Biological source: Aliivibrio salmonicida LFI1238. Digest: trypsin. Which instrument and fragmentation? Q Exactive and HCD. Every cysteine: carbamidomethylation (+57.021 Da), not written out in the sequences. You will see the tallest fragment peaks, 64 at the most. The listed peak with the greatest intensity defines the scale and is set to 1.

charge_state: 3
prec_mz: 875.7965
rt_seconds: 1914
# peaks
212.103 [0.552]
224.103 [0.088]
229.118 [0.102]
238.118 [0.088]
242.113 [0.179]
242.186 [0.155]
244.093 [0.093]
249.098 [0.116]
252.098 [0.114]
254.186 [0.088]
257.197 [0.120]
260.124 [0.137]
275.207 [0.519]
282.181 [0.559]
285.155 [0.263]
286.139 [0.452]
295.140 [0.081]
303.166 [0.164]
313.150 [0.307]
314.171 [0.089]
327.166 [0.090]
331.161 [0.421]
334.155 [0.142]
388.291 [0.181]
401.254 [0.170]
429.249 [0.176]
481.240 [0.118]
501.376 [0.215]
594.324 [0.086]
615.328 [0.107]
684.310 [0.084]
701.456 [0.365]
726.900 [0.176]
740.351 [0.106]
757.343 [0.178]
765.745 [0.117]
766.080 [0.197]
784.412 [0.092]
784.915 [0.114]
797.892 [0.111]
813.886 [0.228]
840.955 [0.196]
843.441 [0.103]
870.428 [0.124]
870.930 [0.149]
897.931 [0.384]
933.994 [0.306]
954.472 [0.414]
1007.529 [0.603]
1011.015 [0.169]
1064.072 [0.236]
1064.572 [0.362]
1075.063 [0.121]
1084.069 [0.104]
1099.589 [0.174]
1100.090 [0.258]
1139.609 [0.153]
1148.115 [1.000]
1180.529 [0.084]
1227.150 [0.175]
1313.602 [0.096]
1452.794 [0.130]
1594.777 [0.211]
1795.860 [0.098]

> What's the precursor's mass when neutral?
2624.368 Da, found by subtracting 1.00728 from the m/z and multiplying the difference by 3.

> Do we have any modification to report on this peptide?
No, nothing to report.

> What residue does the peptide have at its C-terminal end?
That is lysine (K).

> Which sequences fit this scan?
ATGTPAIFWLDTNRQHDAELIKK (0.99)

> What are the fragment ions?
275.207 y2; 388.291 y3; 501.376 y4; 701.456 y6; 1452.794 y12; 726.900 y12^2; 784.412 y13^2; 840.955 y14^2; 933.994 y15^2; 1007.529 y16^2; 1064.072 y17^2; 1099.589 y18^2; 1148.115 y19^2; 1227.150 y21^2; 331.161 b4; 257.197 y2-H2O; 1064.572 y9-NH3; 1139.609 y19-NH3^2; 212.103 b3-H2O; 313.150 b4-H2O; 481.240 b6-H2O; 594.324 b7-H2O; 303.166 a4; 229.118 LD internal; 242.113 TGT-H2O internal; 242.186 IK internal; 260.124 TGT internal; 282.181 PAI internal; 314.171 AEL internal; 327.166 GTPA internal; 334.155 FW internal; 429.249 PAIF internal; 615.328 PAIFW internal; 784.915 y13^2+i; 1100.090 y18^2+i

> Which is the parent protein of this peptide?
Isocitrate dehydrogenase [NADP] (icd, B6EIM0), residues 481 to 503.

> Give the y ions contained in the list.
y2, y3, y4, y6, y12, y13, y14, y15, y16, y17, y18, y19 and y21.

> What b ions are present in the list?
b4.

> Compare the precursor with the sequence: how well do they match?
From the calculated m/z, 875.7976, an error of -1.3 ppm follows.